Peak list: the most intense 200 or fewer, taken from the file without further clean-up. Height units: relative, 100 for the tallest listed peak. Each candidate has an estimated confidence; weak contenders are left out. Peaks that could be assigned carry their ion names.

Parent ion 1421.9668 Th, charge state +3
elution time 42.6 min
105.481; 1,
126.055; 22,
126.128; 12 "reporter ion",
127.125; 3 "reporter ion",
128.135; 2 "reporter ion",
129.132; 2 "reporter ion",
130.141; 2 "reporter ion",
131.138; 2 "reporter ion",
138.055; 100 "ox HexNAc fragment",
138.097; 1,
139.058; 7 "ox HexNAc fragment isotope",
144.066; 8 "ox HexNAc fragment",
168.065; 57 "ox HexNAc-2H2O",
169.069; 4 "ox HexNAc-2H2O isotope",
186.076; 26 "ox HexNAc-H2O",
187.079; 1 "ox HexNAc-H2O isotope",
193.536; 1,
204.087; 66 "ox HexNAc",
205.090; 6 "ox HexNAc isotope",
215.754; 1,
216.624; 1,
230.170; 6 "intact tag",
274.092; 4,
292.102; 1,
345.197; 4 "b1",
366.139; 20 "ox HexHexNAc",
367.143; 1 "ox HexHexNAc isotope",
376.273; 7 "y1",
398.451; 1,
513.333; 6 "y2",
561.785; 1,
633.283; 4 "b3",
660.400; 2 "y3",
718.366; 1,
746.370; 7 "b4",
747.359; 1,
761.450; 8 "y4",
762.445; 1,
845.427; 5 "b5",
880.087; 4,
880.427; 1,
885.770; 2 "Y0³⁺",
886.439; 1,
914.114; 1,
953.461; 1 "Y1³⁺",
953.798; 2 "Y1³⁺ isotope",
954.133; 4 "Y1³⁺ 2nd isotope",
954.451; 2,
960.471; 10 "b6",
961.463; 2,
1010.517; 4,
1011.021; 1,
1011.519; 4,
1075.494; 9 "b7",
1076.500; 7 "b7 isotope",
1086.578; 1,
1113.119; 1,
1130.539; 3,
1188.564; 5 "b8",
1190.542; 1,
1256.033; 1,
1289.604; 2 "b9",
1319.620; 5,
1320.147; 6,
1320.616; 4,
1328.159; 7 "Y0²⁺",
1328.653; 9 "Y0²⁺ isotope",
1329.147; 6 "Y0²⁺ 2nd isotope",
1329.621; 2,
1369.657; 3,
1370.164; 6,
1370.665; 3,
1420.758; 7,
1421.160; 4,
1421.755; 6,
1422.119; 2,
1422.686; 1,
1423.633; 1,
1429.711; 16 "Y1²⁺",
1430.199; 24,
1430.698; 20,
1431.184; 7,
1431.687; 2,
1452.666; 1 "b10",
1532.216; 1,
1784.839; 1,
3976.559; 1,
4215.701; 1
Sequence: [TMT6plex]-DQC[Carbamidomethyl]IVDDITYNVNDTFHK[TMT6plex] plus an N-glycan near 1607 Da; its composition is open, taking the precursor as the M+2 isotope peak
Probability: 90%

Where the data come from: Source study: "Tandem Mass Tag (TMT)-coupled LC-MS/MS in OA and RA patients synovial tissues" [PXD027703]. The sample is from Homo sapiens. The sample: run type: fraction series; material: synovial tissue; mixed groups: rheumatoid arthritis pools and osteoarthritis pools; extract: high pH reversed-phase peptide fraction. Protein cleavage by trypsin. Instrument = Q Exactive; fragmentation = HCD.